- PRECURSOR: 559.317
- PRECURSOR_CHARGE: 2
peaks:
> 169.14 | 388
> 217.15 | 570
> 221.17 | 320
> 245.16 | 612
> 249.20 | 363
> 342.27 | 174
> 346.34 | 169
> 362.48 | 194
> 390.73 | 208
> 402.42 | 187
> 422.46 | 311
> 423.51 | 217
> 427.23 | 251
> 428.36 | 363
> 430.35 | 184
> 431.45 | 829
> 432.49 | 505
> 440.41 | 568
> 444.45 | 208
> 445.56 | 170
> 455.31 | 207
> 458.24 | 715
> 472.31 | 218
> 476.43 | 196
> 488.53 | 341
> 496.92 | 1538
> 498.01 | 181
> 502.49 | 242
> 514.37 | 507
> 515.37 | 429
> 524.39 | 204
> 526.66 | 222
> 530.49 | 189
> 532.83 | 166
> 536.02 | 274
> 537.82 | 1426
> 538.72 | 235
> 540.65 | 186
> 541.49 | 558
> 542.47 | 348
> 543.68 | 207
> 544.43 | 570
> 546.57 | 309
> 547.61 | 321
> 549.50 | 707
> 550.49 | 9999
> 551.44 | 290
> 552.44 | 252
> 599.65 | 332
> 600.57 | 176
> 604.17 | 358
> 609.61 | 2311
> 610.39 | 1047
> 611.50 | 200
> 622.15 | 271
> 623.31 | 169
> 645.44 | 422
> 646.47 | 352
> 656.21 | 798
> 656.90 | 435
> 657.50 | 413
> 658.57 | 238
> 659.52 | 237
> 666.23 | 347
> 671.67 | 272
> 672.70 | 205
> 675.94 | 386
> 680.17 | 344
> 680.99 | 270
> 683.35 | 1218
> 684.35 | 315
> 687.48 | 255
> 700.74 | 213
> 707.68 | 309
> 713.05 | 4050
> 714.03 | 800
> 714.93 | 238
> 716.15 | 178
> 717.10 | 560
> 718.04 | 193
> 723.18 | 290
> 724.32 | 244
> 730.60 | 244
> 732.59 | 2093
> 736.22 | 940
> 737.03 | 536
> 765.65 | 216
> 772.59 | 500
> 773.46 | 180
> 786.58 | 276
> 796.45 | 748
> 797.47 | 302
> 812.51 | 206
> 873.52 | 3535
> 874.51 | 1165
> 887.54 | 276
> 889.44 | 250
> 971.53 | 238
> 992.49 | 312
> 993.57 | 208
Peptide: LMTDILNGIK
Confidence: near certain, 98%
Elemental formula: C49H88N12O15S
Calculated monoisotopic mass: 1116.6213 Da
Explained intensity: 32%
Bonds covered: 6 of 9
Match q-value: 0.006
Observed mass: 1116.619 Da
Residues the ladder does not order: L1-M2, N7-I9
Fragment matches:
| m/z | ion |
|---|---|
| 431.45 | y4+ |
| 544.43 | y5+ |
| 657.50 | y6+ |
| 772.59 | y7+ |
| 873.52 | y8+ |
| 245.16 | b2+ |
| 687.48 | b6+ |
| 971.53 | b9+ |
| 217.15 | a2+ |
| 550.49 | prec-H2O++ |
| 773.46 | y7+ isotope |
| 874.51 | y8+ isotope |

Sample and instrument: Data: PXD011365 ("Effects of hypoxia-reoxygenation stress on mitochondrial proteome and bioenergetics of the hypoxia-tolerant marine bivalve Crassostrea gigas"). Species: Magallana gigas. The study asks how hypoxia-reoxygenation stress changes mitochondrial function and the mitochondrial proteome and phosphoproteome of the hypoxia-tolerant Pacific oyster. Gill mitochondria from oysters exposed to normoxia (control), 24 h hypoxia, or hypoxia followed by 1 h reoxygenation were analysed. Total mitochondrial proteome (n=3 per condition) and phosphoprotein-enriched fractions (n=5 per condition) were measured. Protein cleavage by trypsin. Fragments were measured at unit resolution, so match them within 0.5 m/z.